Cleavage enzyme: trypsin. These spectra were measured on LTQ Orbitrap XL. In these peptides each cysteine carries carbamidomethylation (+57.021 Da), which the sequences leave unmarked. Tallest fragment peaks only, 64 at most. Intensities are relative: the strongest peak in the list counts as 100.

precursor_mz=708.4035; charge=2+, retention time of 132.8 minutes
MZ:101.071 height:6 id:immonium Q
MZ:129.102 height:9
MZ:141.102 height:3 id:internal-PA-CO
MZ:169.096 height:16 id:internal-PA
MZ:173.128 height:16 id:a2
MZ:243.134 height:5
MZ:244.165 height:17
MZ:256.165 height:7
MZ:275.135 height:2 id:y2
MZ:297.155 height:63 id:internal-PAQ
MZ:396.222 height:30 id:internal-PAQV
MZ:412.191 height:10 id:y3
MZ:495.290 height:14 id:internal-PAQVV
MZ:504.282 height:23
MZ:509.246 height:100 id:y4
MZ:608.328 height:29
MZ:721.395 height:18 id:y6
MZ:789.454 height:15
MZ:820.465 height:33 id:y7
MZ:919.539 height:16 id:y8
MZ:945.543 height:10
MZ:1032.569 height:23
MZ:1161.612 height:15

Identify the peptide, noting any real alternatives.
SLPAQVVLVPHQQ (0.99)
Likely also present: AAIESGVATLPYPK, 2+, precursor 708.89. Ions: y2 244.165, b3 256.165, y4 504.282, y7 789.454, y9 945.543, y10 1032.569, y11 1161.612